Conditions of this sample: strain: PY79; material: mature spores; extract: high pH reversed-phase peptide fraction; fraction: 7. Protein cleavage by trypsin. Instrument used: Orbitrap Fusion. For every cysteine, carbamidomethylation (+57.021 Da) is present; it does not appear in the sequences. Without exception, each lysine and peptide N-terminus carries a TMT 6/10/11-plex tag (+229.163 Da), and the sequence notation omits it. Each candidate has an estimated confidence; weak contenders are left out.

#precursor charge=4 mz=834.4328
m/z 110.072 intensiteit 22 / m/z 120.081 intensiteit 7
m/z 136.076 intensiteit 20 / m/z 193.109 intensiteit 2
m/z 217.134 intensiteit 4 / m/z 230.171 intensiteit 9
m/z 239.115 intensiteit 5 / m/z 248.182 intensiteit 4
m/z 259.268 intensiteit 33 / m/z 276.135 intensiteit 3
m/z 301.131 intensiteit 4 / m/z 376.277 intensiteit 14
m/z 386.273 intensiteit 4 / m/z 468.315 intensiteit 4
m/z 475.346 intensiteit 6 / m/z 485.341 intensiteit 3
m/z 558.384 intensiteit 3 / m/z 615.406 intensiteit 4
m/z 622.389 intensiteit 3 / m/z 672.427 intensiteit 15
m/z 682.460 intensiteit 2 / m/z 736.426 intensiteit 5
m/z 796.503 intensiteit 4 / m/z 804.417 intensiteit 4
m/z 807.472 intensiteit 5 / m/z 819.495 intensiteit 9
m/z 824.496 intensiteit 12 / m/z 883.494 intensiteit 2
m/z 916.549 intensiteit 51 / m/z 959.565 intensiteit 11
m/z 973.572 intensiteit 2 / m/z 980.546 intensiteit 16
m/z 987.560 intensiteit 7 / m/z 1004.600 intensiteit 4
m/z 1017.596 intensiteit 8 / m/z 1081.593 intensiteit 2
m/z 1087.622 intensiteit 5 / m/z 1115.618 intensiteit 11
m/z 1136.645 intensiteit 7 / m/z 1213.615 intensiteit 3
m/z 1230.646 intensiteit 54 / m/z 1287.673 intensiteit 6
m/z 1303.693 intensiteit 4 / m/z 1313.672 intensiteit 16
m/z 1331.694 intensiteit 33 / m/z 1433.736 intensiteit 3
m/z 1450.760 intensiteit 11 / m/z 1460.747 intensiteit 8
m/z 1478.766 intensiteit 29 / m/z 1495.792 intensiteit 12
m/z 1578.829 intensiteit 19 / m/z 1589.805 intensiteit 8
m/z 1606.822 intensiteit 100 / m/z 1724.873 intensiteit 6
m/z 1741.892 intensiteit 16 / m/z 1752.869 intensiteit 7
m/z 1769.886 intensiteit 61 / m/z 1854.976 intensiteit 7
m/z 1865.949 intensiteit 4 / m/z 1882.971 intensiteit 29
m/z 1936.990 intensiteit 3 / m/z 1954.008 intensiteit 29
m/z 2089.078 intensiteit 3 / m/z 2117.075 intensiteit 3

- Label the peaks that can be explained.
  y1 +K 376.28, y2 +V 475.35, y5 +GGM[Oxidation] 736.43, y6 +F 883.49, y7 +P 980.55, y8 +T 1081.59, b1 +R 386.27, b2 +V 485.34, b6 824.50, b7 +Y 987.56, b8 +Q 1115.62, b9 +D 1230.65, b10 +T 1331.69, b11 +F 1478.77, b12 +Q 1606.82, b13 +Y 1769.89, b14 +L 1882.97, b15 +A 1954.01, b16 +Y 2117.08, y3-CH4SO 558.38, y4-CH4SO 615.41, y5-CH4SO 672.43, y6-CH4SO 819.50, y7-CH4SO 916.55, y8-CH4SO 1017.60, b2-NH3 468.32, b6-NH3 807.47, b9-NH3 1213.62, b11-H2O 1460.75, b12-NH3 1589.81, b13-NH3 1752.87, b14-NH3 1865.95, b15-NH3 1936.99, a6 796.50, a7 959.57, a8 1087.62, a10 1303.69, a11 1450.76, a12 1578.83, a13 1741.89, a14 1854.98, a16 2089.08, HT internal 239.12, FQ internal 276.14, YH internal 301.13, immonium H 110.07, immonium F 120.08, immonium Y 136.08, tag ion 230.17

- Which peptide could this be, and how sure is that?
  RVPGANYQDTFQYLAYHTPFGGM[Oxidation]VK - 99%

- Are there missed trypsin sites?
  Uncut after R1; total 1.